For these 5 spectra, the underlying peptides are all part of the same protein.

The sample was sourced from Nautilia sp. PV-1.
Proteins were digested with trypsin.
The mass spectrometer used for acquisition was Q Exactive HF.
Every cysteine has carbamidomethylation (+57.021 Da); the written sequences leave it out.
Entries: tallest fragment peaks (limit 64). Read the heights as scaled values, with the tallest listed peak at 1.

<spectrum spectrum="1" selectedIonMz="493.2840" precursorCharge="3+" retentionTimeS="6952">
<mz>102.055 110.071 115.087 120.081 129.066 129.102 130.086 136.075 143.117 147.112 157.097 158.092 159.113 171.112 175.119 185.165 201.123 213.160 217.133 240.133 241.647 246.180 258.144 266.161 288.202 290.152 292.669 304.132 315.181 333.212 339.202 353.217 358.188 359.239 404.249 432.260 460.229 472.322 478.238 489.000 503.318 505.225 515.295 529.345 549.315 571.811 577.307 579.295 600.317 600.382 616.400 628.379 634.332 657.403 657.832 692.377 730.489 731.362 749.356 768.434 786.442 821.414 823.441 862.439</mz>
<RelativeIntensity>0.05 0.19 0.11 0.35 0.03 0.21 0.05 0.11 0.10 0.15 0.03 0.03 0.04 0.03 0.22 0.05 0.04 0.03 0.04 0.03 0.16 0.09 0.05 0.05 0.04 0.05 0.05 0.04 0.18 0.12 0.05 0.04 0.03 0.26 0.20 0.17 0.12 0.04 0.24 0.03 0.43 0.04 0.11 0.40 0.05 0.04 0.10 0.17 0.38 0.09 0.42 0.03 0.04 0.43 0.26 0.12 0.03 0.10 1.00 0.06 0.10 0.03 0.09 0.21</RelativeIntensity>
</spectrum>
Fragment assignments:
- 147.11: y1
- 246.18: y2
- 333.21: y3
- 404.25: y4
- 503.32: y5
- 616.40: y6
- 478.24: b4
- 577.31: b5
- 634.33: b6
- 749.36: b7
- 862.44: b8
- 129.10: y1-H2O
- 130.09: y1-NH3
- 460.23: b4-H2O
- 549.32: a5
- 240.13: int(ASV-H2O)
- 258.14: int(ASV)
- 136.08: Imm-Y
First choice: RYASVGDIIVASVK - 99%
Likely co-fragmented peptide: KFGVM(+15.99)IEGAGLALR (3+), giving y1 175.12, y2 288.20, y3 359.24, b4 432.26, y4 472.32, y5 529.35, b5 579.30, y6 600.38, y7 657.40, b6 692.38, y8 786.44

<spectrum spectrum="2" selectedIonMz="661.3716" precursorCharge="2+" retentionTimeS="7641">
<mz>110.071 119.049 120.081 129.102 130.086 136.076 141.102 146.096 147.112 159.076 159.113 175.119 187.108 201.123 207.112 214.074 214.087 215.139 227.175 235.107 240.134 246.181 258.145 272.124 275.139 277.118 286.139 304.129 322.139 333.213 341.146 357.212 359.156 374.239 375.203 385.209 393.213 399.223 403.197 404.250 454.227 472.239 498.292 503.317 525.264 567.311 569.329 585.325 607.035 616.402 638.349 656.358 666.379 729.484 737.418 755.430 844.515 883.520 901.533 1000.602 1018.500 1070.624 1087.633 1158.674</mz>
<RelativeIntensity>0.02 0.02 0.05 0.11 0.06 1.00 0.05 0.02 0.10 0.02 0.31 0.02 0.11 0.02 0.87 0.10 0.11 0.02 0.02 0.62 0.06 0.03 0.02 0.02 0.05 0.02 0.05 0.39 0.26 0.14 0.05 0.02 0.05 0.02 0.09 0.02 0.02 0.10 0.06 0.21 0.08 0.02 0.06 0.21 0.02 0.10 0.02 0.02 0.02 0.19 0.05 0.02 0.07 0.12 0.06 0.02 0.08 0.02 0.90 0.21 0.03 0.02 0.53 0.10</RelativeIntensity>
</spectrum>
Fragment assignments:
- 147.11: y1
- 246.18: y2
- 333.21: y3
- 404.25: y4
- 503.32: y5
- 616.40: y6
- 729.48: y7
- 844.52: y8
- 901.53: y9
- 1000.60: y10
- 1087.63: y11
- 1158.67: y12
- 235.11: b2
- 322.14: b3
- 129.10: y1-H2O
- 130.09: y1-NH3
- 883.52: y9-H2O
- 304.13: b3-H2O
- 403.20: b4-H2O
- 207.11: a2
- 159.08: int(AS)
- 159.11: int(SV-CO)
- 187.11: int(SV)
- 227.18: int(II)
- 240.13: int(ASV-H2O)
- 258.15: int(ASV)
- 272.12: int(VGD)
- 286.14: int(GDI)
- 357.21: int(VASV)
- 359.16: int(SVGD)
- 385.21: int(VGDI)
- 399.22: int(GDII)
- 136.08: Imm-Y
First choice: YASVGDIIVASVK - 99%

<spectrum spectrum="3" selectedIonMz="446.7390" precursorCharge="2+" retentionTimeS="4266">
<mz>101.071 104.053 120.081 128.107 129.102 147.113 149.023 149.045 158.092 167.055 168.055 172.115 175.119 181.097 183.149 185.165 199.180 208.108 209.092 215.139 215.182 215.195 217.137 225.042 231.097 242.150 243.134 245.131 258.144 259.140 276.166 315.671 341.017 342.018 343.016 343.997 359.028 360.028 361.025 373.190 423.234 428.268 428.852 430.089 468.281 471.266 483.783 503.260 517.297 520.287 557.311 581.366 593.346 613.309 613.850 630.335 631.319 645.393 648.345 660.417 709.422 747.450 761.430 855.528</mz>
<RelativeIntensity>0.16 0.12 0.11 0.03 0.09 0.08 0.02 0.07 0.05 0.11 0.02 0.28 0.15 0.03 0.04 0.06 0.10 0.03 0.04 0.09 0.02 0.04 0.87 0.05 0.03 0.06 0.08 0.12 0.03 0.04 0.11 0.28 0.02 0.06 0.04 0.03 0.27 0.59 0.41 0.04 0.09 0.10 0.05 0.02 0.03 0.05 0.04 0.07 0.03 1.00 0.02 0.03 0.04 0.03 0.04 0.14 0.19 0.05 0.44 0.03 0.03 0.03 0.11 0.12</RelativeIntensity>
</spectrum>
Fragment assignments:
- 175.12: y1
- 276.17: y2
- 423.23: y3
- 520.29: y4
- 648.35: y5
- 761.43: y6
- 245.13: b2
- 373.19: b3
- 158.09: y1-NH3
- 259.14: y2-NH3
- 503.26: y4-NH3
- 630.34: y5-H2O
- 631.32: y5-NH3
- 315.67: y5-H2O++
- 217.14: a2
- 242.15: int(IQ)
- 101.07: Imm-Q
- 104.05: Imm-M
- 120.08: Imm-F
First choice: MIQPFTR - 99%

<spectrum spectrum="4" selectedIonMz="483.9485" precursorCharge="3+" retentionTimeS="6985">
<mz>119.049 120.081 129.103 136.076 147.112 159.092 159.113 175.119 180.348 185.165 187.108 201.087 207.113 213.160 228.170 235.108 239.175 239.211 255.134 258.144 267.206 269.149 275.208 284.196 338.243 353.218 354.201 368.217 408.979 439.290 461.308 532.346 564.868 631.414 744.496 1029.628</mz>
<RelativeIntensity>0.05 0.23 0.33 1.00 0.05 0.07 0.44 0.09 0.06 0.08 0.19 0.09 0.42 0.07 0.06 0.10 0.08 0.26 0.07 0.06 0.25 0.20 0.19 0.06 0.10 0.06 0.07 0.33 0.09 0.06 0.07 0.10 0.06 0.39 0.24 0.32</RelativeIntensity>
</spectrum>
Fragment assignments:
- 147.11: y1
- 275.21: y2
- 461.31: y4
- 532.35: y5
- 631.41: y6
- 744.50: y7
- 1029.63: y10
- 235.11: b2
- 129.10: y1-H2O
- 207.11: a2
- 159.11: int(SV-CO)
- 185.17: int(IV-CO)
- 187.11: int(SV)
- 213.16: int(IV)
- 228.17: int(VK)
- 258.14: int(ASV)
- 284.20: int(IVA)
- 136.08: Imm-Y
First choice: YASVGDIIVASVKK - 99%

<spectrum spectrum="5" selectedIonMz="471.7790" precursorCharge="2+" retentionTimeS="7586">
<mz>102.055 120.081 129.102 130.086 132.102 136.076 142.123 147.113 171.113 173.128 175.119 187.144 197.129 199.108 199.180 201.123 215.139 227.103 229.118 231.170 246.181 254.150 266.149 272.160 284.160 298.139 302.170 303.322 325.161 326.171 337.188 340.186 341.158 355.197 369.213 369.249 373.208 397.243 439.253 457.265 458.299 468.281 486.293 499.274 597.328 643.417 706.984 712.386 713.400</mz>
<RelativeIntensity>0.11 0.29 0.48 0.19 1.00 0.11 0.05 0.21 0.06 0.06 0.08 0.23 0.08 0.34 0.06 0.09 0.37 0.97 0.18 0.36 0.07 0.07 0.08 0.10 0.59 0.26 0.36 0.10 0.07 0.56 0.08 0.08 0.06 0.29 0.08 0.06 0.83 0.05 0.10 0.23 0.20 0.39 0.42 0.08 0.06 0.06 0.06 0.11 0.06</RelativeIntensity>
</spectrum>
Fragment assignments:
- 132.10: y1
- 231.17: y2
- 457.27: y4
- 215.14: b2
- 302.17: b3
- 486.29: b5
- 712.39: b7
- 439.25: y4-H2O
- 197.13: b2-H2O
- 284.16: b3-H2O
- 397.24: b4-H2O
- 468.28: b5-H2O
- 187.14: a2
- 458.30: a5
- 254.15: int(SLA-H2O)
- 272.16: int(SLA)
- 298.14: int(APE)
- 326.17: int(PEV)
- 369.21: int(SLAP)
- 373.21: int(TSLA)
- 102.06: Imm-E
First choice: ITSLAPEVL - 95%

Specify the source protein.
Large ribosomal subunit protein uL14 (rplN, B9L6M3, Nautilia profundicola).

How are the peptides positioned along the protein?
MIQPFTR (1-7), RYASVGDIIVASVK (31-44), YASVGDIIVASVK (32-44), YASVGDIIVASVKK (32-45), ITSLAPEVL (114-122).

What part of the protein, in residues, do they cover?
Of the 122 residues in the protein, the peptides cover 31, or 25%.